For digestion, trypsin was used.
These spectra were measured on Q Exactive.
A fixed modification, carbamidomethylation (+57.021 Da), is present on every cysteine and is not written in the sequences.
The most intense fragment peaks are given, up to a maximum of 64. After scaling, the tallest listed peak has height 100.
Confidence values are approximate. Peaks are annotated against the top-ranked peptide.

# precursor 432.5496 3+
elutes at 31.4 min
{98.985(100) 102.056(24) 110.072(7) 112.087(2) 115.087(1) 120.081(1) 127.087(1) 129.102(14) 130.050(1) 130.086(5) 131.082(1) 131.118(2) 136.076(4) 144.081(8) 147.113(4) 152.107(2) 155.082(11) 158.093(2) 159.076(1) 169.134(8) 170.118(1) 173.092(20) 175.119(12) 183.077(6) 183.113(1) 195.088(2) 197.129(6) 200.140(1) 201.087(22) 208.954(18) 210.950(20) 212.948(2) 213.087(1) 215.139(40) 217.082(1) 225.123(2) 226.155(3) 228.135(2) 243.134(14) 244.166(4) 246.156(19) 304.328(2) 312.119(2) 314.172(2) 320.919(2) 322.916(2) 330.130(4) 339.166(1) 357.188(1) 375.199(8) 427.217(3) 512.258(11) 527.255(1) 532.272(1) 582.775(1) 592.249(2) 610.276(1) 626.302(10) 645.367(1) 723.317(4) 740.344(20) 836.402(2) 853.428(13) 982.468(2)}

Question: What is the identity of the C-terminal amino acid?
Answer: It is arginine (R).

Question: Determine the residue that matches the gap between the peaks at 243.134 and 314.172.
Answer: The observed gap, 71.038, agrees with the residue mass of alanine (A), 71.037.

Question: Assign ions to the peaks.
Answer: y1 +R 175.12; y2 +A 246.16; y3 +E 375.20; y4 +H 512.26; y5 +N 626.30; y6 +N 740.34; y7 +L 853.43; y7(2+) 427.22; y8 +E 982.47; y9(2+) +A 527.26; b2 +LE 243.13; b3 +A 314.17; y1-NH3 158.09; y3-H2O 357.19; y6-NH3 723.32; y7-NH3 836.40; y10-H2O(2+) 582.78; b2-H2O 225.12; a2 215.14; int. EAE-H2O 312.12; int. EAE 330.13; imm. E 102.06; imm. H 110.07; imm. R-NH3 112.09

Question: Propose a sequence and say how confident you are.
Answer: LEAELNNHEAR (0.99)